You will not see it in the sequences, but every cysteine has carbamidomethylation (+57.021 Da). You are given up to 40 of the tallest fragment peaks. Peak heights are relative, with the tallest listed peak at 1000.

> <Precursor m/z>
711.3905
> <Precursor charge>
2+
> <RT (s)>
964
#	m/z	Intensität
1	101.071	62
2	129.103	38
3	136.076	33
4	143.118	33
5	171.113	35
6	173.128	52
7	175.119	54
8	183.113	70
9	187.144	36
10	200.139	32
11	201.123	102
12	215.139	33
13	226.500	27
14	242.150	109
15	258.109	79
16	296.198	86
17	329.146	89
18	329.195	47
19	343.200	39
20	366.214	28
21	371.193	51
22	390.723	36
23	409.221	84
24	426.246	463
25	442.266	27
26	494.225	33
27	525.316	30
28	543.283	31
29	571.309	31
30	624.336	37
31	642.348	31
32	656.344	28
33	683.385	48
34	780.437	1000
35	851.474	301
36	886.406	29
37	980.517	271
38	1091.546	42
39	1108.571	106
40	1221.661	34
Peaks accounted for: 175.119 -> y1; 329.195 -> y3; 426.246 -> y4; 525.316 -> y5; 683.385 -> y7; 780.437 -> y8; 390.723 -> y8++; 851.474 -> y9; 980.517 -> y10; 1108.571 -> y11; 1221.661 -> y12; 201.123 -> b2; 442.266 -> b4; 571.309 -> b5; 642.348 -> b6; 409.221 -> y4-NH3; 1091.546 -> y11-NH3; 183.113 -> b2-H2O; 296.198 -> b3-H2O; 624.336 -> b6-H2O; 173.128 -> a2; 187.144 -> internal TL-CO; 215.139 -> internal TL; 242.150 -> internal LQ; 258.109 -> internal QE; 329.146 -> internal QEA; 343.200 -> internal TLQ; 371.193 -> internal LQE; 101.071 -> Imm-Q
Potential peptides:
  VTLQEAPGTVPPGR: 99%
Mods: none; Elemental formula: C62H104N18O20; Calculated mass: 1420.7674 Da; Precursor mass error: -0.7 ppm; Bond coverage: 10 of 13; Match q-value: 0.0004; Protein match: DNA replication licensing factor MCM2 (MCM2, P29469); Position in protein: 388-401; Taxon: Saccharomyces cerevisiae

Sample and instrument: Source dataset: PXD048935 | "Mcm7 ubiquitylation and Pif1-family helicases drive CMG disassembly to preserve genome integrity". Sample organism: Saccharomyces cerevisiae. The digesting enzyme was trypsin. MS/MS acquired on Orbitrap Exploris 480.